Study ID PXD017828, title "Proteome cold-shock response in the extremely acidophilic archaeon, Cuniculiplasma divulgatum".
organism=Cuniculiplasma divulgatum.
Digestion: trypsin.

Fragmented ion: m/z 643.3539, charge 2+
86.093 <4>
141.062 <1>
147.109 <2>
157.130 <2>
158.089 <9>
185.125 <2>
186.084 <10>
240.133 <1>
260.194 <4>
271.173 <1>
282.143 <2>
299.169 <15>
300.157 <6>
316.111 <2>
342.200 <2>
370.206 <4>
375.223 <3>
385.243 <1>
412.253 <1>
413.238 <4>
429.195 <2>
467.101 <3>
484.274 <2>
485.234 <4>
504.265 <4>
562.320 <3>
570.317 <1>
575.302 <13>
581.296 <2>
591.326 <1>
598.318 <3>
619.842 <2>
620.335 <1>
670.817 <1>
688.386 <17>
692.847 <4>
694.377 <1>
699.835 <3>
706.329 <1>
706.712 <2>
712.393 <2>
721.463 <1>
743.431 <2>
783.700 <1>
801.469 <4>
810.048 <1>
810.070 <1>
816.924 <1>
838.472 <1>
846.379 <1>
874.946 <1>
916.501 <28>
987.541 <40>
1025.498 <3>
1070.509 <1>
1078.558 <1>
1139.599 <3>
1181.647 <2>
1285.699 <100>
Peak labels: {"260.19": "y2", "375.22": "y3", "504.27": "y4", "575.30": "y5", "688.39": "y6", "801.47": "y7", "916.50": "y8", "987.54": "y9", "186.08": "b2", "299.17": "b3", "370.21": "b4", "485.23": "b5", "598.32": "b6", "1139.60": "b11", "282.14": "b3-17", "581.30": "b6-17", "694.38": "b7-17", "271.17": "a3", "1285.70": "precursor", "300.16": "internal-LAD", "316.11": "internal-AED", "342.20": "internal-DIL", "413.24": "internal-LADI", "429.20": "internal-LAED"}
Candidate sequences:
1) NALADILAEDIK, 0.99
PTMs: none
Calculated monoisotopic mass: 1284.6925 Da
Mass error: +0.6 ppm
Explained intensity: 79%
Bond coverage: 10 of 11
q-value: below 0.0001
Protein's organism: Cuniculiplasma divulgatum
Precursor neutral mass: 1284.693 Da
Order not fixed by the main ion series: N1-A2